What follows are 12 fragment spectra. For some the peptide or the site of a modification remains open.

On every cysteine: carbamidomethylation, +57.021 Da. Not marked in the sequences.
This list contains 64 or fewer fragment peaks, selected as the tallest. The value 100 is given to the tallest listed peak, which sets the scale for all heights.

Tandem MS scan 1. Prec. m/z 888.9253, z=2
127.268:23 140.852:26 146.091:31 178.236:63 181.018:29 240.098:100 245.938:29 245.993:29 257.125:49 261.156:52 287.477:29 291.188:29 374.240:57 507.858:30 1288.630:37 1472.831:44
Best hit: QQMTNTENVDEIINK (fairly confident)
Protein: Interaptin-like (LOC113497557, A0A7E5VX85)
Peak assignments:
127.268 23 ?
140.852 26 ?
146.091 31 ?
178.236 63 ?
181.018 29 ?
240.098 100 b2-NH3
245.938 29 ?
245.993 29 ?
257.125 49 b2
261.156 52 y2
287.477 29 ?
291.188 29 ?
374.240 57 y3
507.858 30 ?
1288.630 37 y11
1472.831 44 ?

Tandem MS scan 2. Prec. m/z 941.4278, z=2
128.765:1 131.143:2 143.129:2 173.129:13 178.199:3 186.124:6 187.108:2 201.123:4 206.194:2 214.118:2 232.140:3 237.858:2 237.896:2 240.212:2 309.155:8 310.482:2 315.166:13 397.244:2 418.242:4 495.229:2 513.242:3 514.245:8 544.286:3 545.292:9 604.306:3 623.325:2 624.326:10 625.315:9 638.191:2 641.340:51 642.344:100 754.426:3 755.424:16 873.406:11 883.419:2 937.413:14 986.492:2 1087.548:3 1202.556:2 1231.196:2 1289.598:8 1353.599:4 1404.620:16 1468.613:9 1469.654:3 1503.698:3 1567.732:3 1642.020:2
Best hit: SINVDSDTLGM[Oxidation]EGESVGR (fairly confident)
Protein: Phosphorylase b kinase regulatory subunit (LOC113507984, A0A7E5X2P8)
Peak assignments:
128.765 1 ?
131.143 2 ?
143.129 2 ?
173.129 13 a2
178.199 3 ?
186.124 6 ?
187.108 2 ?
201.123 4 b2
206.194 2 ?
214.118 2 ?
232.140 3 y2
237.858 2 ?
237.896 2 ?
240.212 2 ?
309.155 8 ?
310.482 2 ?
315.166 13 b3
397.244 2 ?
418.242 4 y4
495.229 2 ?
513.242 3 ?
514.245 8 ?
544.286 3 ?
545.292 9 ?
604.306 3 y6
623.325 2 ?
624.326 10 ?
625.315 9 ?
638.191 2 ?
641.340 51 ?
642.344 100 ?
754.426 3 ?
755.424 16 ?
873.406 11 y9-CH4SO
883.419 2 ?
937.413 14 y9
986.492 2 y10-CH4SO
1087.548 3 ?
1202.556 2 ?
1231.196 2 ?
1289.598 8 y13-CH4SO
1353.599 4 y13
1404.620 16 y14-CH4SO
1468.613 9 y14
1469.654 3 ?
1503.698 3 y15-CH4SO
1567.732 3 ?
1642.020 2 ?

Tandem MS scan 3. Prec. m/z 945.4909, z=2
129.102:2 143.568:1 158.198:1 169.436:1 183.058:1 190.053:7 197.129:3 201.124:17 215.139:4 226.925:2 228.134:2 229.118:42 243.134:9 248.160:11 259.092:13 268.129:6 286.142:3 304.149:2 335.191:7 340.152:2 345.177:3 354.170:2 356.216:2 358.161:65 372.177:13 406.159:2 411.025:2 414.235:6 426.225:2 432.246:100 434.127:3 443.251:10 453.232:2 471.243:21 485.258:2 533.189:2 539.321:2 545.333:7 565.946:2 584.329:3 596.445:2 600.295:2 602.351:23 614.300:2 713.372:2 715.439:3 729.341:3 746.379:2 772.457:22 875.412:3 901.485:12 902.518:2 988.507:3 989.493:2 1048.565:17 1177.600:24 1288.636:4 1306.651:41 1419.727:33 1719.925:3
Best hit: VEEIIEEFEGLGLPSTK (confident)
Protein: Protein argonaute-2-like (LOC113497680, A0A7E5VYF7)
Peak assignments:
129.102 2 y1-H2O
143.568 1 ?
158.198 1 ?
169.436 1 ?
183.058 1 ?
190.053 7 ?
197.129 3 ?
201.124 17 a2
215.139 4 internal EI-CO
226.925 2 ?
228.134 2 internal GLG
229.118 42 b2
243.134 9 internal EI
248.160 11 y2
259.092 13 internal EE
268.129 6 internal PST-H2O
286.142 3 internal PST
304.149 2 ?
335.191 7 y3
340.152 2 b3-H2O
345.177 3 ?
354.170 2 ?
356.216 2 internal EII
358.161 65 b3
372.177 13 internal EEI
406.159 2 internal EEF
411.025 2 ?
414.235 6 y4-H2O
426.225 2 ?
432.246 100 y4
434.127 3 ?
443.251 10 a4
453.232 2 b4-H2O
471.243 21 b4
485.258 2 internal EEII
533.189 2 ?
539.321 2 ?
545.333 7 y5
565.946 2 ?
584.329 3 b5
596.445 2 ?
600.295 2 ?
602.351 23 y6
614.300 2 ?
713.372 2 b6
715.439 3 y7
729.341 3 ?
746.379 2 ?
772.457 22 y8
875.412 3 ?
901.485 12 y9
902.518 2 ?
988.507 3 ?
989.493 2 b8
1048.565 17 y10
1177.600 24 y11
1288.636 4 b11
1306.651 41 y12
1419.727 33 y13
1719.925 3 ?

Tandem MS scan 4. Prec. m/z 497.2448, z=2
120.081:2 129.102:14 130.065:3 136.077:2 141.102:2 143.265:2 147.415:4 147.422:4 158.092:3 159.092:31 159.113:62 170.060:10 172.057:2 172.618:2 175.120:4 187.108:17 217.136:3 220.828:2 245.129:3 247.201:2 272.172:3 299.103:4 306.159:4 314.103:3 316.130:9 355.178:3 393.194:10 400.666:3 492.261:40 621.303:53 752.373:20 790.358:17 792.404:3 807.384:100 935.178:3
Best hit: SVWEVSMR (confident)
Peak assignments:
120.081 2 ?
129.102 14 ?
130.065 3 ?
136.077 2 ?
141.102 2 ?
143.265 2 ?
147.415 4 ?
147.422 4 ?
158.092 3 y1-NH3
159.092 31 imm(W)
159.113 62 a2
170.060 10 ?
172.057 2 ?
172.618 2 ?
175.120 4 y1
187.108 17 b2
217.136 3 ?
220.828 2 ?
245.129 3 ?
247.201 2 ?
272.172 3 ?
299.103 4 ?
306.159 4 y2
314.103 3 ?
316.130 9 internal WE
355.178 3 b3-H2O
393.194 10 y3
400.666 3 ?
492.261 40 y4
621.303 53 y5
752.373 20 ?
790.358 17 y6-NH3
792.404 3 ?
807.384 100 y6
935.178 3 ?

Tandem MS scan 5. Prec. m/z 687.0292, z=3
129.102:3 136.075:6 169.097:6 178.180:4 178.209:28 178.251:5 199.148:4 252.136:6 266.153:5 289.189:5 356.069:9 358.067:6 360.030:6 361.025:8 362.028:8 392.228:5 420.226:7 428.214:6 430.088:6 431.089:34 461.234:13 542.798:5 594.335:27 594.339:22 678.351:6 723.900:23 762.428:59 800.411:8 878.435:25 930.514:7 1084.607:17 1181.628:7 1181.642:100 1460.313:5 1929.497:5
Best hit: STGAAGPAPPAPPGPAPAPPGPAR (fairly confident)
Protein: UBX domain-containing protein 4 (LOC113504322, A0A7E5WNQ9)
Peak assignments:
129.102 3 ?
136.075 6 ?
169.097 6 internal PA
178.180 4 ?
178.209 28 ?
178.251 5 ?
199.148 4 ?
252.136 6 internal PPG
266.153 5 ?
289.189 5 ?
356.069 9 ?
358.067 6 ?
360.030 6 ?
361.025 8 ?
362.028 8 ?
392.228 5 ?
420.226 7 internal PAPPG
428.214 6 ?
430.088 6 ?
431.089 34 ?
461.234 13 ?
542.798 5 y12²⁺
594.335 27 y6
594.339 22 ?
678.351 6 ?
723.900 23 y16²⁺
762.428 59 y8
800.411 8 ?
878.435 25 b11
930.514 7 y10
1084.607 17 ?
1181.628 7 ?
1181.642 100 y13
1460.313 5 ?
1929.497 5 ?

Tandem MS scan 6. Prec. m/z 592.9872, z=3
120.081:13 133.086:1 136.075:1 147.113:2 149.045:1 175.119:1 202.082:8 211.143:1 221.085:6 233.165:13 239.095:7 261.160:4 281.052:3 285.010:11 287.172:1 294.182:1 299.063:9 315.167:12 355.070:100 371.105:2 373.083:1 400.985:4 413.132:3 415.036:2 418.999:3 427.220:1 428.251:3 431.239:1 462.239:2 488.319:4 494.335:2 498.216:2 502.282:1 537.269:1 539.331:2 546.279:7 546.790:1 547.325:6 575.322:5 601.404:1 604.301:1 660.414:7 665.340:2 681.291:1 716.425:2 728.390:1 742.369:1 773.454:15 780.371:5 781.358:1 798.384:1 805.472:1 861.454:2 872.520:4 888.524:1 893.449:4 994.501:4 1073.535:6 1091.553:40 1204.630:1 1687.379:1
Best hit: LNSVFDTQVGDLLISR (fairly confident)
Protein: PiRNA biogenesis protein EXD1-like (LOC113508448, A0A7E5X4H2)
Peak assignments:
120.081 13 imm(F)
133.086 1 ?
136.075 1 ?
147.113 2 ?
149.045 1 ?
175.119 1 y1
202.082 8 ?
211.143 1 ?
221.085 6 ?
233.165 13 ?
239.095 7 ?
261.160 4 ?
281.052 3 ?
285.010 11 ?
287.172 1 a3
294.182 1 ?
299.063 9 ?
315.167 12 b3
355.070 100 ?
371.105 2 ?
373.083 1 ?
400.985 4 ?
413.132 3 ?
415.036 2 ?
418.999 3 ?
427.220 1 ?
428.251 3 y8-NH3²⁺
431.239 1 ?
462.239 2 ?
488.319 4 y4
494.335 2 ?
498.216 2 ?
502.282 1 ?
537.269 1 ?
539.331 2 ?
546.279 7 ?
546.790 1 ?
547.325 6 ?
575.322 5 ?
601.404 1 y5
604.301 1 ?
660.414 7 ?
665.340 2 ?
681.291 1 ?
716.425 2 y6
728.390 1 ?
742.369 1 ?
773.454 15 y7
780.371 5 ?
781.358 1 ?
798.384 1 ?
805.472 1 ?
861.454 2 ?
872.520 4 y8
888.524 1 ?
893.449 4 ?
994.501 4 ?
1073.535 6 ?
1091.553 40 ?
1204.630 1 ?
1687.379 1 ?

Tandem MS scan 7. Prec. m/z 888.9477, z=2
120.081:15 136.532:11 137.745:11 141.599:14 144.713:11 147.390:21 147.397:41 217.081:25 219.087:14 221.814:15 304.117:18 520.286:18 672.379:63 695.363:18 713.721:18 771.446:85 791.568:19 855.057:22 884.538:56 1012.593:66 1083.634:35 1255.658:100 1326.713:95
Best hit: SESFAGDAQIVQQIQR (confident)
Peak assignments:
120.081 15 imm(F)
136.532 11 ?
137.745 11 ?
141.599 14 ?
144.713 11 ?
147.390 21 ?
147.397 41 ?
217.081 25 b2
219.087 14 ?
221.814 15 ?
304.117 18 b3
520.286 18 ?
672.379 63 y5
695.363 18 ?
713.721 18 ?
771.446 85 y6
791.568 19 ?
855.057 22 ?
884.538 56 y7
1012.593 66 y8
1083.634 35 y9
1255.658 100 y11
1326.713 95 y12

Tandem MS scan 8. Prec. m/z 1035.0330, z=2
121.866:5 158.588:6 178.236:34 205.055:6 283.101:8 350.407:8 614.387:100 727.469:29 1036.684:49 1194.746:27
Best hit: GNQDAEEMGTPVILPTGVLK (tentative)
Peak assignments:
121.866 5 ?
158.588 6 ?
178.236 34 ?
205.055 6 ?
283.101 8 b3-NH3
350.407 8 ?
614.387 100 y6
727.469 29 y7
1036.684 49 y10
1194.746 27 y12

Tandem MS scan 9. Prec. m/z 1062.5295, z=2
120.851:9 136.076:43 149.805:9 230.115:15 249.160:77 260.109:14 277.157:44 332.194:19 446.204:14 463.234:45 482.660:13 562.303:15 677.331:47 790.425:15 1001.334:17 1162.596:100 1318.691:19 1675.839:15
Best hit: YIATGADNGVVCILDVMQGK (fairly confident)
Protein: WD repeat-containing protein 61 isoform X2 (LOC113503531, A0A7E5WLY9)
Peak assignments:
120.851 9 ?
136.076 43 imm(Y)
149.805 9 ?
230.115 15 internal ATG
249.160 77 a2
260.109 14 internal VC
277.157 44 b2
332.194 19 y3
446.204 14 y4-NH3
463.234 45 y4
482.660 13 ?
562.303 15 y5
677.331 47 y6
790.425 15 y7
1001.334 17 ?
1162.596 100 y10
1318.691 19 y12
1675.839 15 y16

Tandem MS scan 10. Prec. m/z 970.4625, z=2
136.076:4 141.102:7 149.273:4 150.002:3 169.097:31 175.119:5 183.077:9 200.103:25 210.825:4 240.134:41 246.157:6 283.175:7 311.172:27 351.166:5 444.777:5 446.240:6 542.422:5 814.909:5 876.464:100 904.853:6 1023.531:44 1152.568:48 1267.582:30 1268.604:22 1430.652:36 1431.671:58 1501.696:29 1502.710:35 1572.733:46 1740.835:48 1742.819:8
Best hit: AQPAAAYDEFPGLAYEAR (confident)
Protein: Protein transport protein sec16 (LOC113494061, A0A7E5VI51)
Peak assignments:
136.076 4 imm(Y)
141.102 7 internal PA-CO
149.273 4 ?
150.002 3 ?
169.097 31 internal PA
175.119 5 y1
183.077 9 b2-NH3
200.103 25 b2
210.825 4 ?
240.134 41 internal PAA
246.157 6 y2
283.175 7 ?
311.172 27 internal PAAA
351.166 5 b4-NH3
444.777 5 ?
446.240 6 ?
542.422 5 ?
814.909 5 ?
876.464 100 y8
904.853 6 ?
1023.531 44 y9
1152.568 48 y10
1267.582 30 y11
1268.604 22 ?
1430.652 36 y12
1431.671 58 ?
1501.696 29 y13
1502.710 35 y13 isotope
1572.733 46 y14
1740.835 48 y16
1742.819 8 ?

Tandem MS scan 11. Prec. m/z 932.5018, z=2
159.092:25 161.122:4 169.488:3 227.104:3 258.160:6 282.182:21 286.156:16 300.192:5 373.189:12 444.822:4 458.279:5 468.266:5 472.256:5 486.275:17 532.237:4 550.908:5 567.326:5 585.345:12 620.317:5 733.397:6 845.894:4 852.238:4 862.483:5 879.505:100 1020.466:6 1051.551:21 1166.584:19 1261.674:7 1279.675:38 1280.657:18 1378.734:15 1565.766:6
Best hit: LSVWVLDGDPGHTNLLK (fairly confident)
Peak assignments:
159.092 25 imm(W)
161.122 4 ?
169.488 3 ?
227.104 3 ?
258.160 6 internal VW-CO
282.182 21 b3-H2O
286.156 16 internal VW
300.192 5 b3
373.189 12 internal SVW
444.822 4 ?
458.279 5 a4
468.266 5 b4-H2O
472.256 5 internal SVWV
486.275 17 b4
532.237 4 ?
550.908 5 ?
567.326 5 b5-H2O
585.345 12 b5
620.317 5 internal PGHTNL
733.397 6 ?
845.894 4 ?
852.238 4 ?
862.483 5 y8-NH3
879.505 100 y8
1020.466 6 ?
1051.551 21 y10
1166.584 19 y11
1261.674 7 y12-H2O
1279.675 38 y12
1280.657 18 ?
1378.734 15 y13
1565.766 6 ?

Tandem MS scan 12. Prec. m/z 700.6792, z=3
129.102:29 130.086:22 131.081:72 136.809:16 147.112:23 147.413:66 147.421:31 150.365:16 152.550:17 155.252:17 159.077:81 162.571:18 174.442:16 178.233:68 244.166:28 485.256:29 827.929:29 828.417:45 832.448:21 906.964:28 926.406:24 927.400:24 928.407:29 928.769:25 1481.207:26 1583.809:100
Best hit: SAESAAGTAADAKHSAIDALDK (fairly confident)
Protein: Perilipin-4-like isoform X1 (LOC113502218, A0A7E5WFK9)
Peak assignments:
129.102 29 y1-H2O
130.086 22 y1-NH3
131.081 72 a2
136.809 16 ?
147.112 23 y1
147.413 66 ?
147.421 31 ?
150.365 16 ?
152.550 17 ?
155.252 17 ?
159.077 81 b2
162.571 18 ?
174.442 16 ?
178.233 68 ?
244.166 28 ?
485.256 29 y9²⁺
827.929 29 y17²⁺
828.417 45 ?
832.448 21 y8
906.964 28 y19²⁺
926.406 24 ?
927.400 24 ?
928.407 29 ?
928.769 25 ?
1481.207 26 ?
1583.809 100 y16

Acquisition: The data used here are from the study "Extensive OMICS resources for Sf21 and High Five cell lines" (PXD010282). The study's record names Spodoptera frugiperda and Trichoplusia ni. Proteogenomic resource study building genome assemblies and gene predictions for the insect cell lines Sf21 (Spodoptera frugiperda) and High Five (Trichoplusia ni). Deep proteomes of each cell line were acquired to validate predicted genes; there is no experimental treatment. Protein digestion was performed with trypsin. Multiply charged fragments may be listed at their singly charged m/z, since the data were charge-deconvoluted.